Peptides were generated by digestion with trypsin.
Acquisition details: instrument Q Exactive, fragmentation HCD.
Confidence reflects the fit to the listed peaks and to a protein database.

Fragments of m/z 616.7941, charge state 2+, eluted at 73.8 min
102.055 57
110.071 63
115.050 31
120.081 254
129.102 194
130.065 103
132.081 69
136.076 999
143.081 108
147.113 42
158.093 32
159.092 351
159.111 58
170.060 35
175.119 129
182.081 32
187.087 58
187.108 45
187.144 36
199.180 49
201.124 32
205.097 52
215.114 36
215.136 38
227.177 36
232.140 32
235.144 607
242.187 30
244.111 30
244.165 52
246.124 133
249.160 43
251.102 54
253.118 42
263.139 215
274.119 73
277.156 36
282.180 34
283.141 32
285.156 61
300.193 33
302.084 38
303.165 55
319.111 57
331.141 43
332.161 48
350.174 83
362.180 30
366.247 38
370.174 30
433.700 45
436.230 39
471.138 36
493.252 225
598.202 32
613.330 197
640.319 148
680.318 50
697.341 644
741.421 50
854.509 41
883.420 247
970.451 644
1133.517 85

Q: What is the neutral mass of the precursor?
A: From (m/z − 1.00728) × 2 we get 1231.574 Da.

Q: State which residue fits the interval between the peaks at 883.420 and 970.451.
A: The match is serine (S): gap 87.031, residue mass 87.032.

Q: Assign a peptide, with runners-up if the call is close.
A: VYSWGFGGFGR - 0.99

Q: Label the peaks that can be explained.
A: 115.050 (int(GG)); 120.081 (F immonium); 136.076 (Y immonium); 158.093 (y1-NH3); 159.092 (W immonium); 175.119 (y1); 205.097 (int(GF)); 215.114 (y2-NH3); 232.140 (y2); 235.144 (a2); 246.124 (int(SW-CO)); 251.102 (int(YS)); 263.139 (b2); 274.119 (int(SW)); 331.141 (int(SWG)); 332.161 (b3-H2O); 350.174 (b3); 362.180 (y3-NH3); 433.700 (y8-NH3++); 436.230 (y4); 493.252 (y5); 640.319 (y6); 680.318 (y7-NH3); 697.341 (y7); 883.420 (y8); 970.451 (y9); 1133.517 (y10)

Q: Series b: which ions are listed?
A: b2 and b3.

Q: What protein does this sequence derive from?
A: CG9135 protein (Dmel\CG9135, Q9VMI5), residues 318 to 328.

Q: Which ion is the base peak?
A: m/z 136.076 is labelled Y immonium, which refers to the immonium ion of tyrosine.

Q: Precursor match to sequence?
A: The calculated m/z equals 616.7960; accordingly, the error equals -3.1 ppm.